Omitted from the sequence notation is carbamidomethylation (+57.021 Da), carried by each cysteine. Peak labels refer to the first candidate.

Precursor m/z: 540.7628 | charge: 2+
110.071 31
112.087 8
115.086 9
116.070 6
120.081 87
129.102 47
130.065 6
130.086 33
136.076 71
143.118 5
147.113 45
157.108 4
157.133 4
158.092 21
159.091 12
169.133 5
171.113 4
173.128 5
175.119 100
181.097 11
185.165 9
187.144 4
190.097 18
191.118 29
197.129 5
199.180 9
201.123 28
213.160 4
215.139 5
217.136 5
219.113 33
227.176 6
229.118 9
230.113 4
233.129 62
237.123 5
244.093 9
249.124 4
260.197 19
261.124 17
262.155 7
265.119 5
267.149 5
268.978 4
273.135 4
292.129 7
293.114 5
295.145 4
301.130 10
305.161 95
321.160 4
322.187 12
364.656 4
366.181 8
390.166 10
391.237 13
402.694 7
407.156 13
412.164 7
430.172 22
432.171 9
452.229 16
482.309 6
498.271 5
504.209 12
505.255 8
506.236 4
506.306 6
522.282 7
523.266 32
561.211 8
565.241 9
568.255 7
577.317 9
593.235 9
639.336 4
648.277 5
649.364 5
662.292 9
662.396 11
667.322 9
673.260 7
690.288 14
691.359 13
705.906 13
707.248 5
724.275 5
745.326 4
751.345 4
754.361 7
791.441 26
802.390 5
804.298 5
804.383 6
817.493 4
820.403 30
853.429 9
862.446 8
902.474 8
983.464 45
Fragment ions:
y(1) 147.113
y(2) 260.197
y(3) 391.237
y(4) 577.317
y(5) 691.359
y(6) 820.403
y(7) 983.464
b(2) 261.124
b(3) 390.166
b(4) 504.209
b(5) 690.288
y(1)-H2O 129.102
y(1)-NH3 130.086
y(6)-H2O 802.390
b(5)-NH3 673.260
b(6)-NH3 804.298
a(2) 233.129
a(5) 662.292
int YEN 407.156
int ENW-H2O 412.164
int ENW 430.172
int NWM 432.171
int ENWM 561.211
int YENW 593.235
immonium Y 136.076
immonium W 159.091
Ranked matches: {"PYENWMIK": "very strong"}
Modified residues: none
Formula: C51H73N11O13S
Calculated monoisotopic mass: 1079.5110 Da
Precursor error: +0.0 ppm
Share of listed intensity explained: 38%
Observed mass: 1079.511 Da
Specificity: one end was not made by the enzyme
Order not shown by the fragments: none

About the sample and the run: The protein sample was treated with trypsin for digestion. Peptides were fragmented with HCD and the spectra were recorded on Orbitrap Exploris 480.